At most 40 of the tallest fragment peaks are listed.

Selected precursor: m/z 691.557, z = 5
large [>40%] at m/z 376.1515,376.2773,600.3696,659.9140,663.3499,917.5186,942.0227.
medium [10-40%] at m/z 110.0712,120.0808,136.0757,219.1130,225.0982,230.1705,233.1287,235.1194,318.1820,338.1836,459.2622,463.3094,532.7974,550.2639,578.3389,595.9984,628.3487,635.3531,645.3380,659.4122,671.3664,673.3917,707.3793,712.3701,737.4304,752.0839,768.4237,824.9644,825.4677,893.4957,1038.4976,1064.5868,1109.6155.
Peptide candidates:
#1 HSLPDLPYDYGALEPHINAQIMQLHHSK(tmt): confident
Formula: C153[13C]4H238N41[15N]O44S; Calculated mass: 3452.7502 Da; Intensity explained: 59%; Bond coverage: 15 of 27; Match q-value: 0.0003; Taxon: Felis catus; Order not shown by the fragments: H1-S2, P4-D5, P7-D9, Y10-L13, N18-I21, M22-L24
Labelled peaks: 376.2773 (y1), 463.3094 (y2), 600.3696 (y3), 737.4304 (y4), 1109.6155 (y7), 768.4237 (y11^2+), 824.9644 (y12^2+), 893.4957 (y13^2+), 595.9984 (y13^3+), 942.0227 (y14^2+), 628.3487 (y14^3+), 671.3664 (y15^3+), 225.0982 (b2), 338.1836 (b3), 550.2639 (b5), 663.3499 (b6), 1038.4976 (b9), 645.3380 (b6-H2O), 635.3531 (a6), 235.1194 (internal-PH), 376.1515 (internal-PYD), 110.0712 (immonium H), 136.0757 (immonium Y), 230.1705 (cleaved tag), 825.4677 (y12^2+ iso1)

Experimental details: Species: Felis catus. Conditions of this sample: material: kidney medulla. Proteolysis: trypsin. The instrument in this experiment was Orbitrap Fusion Lumos.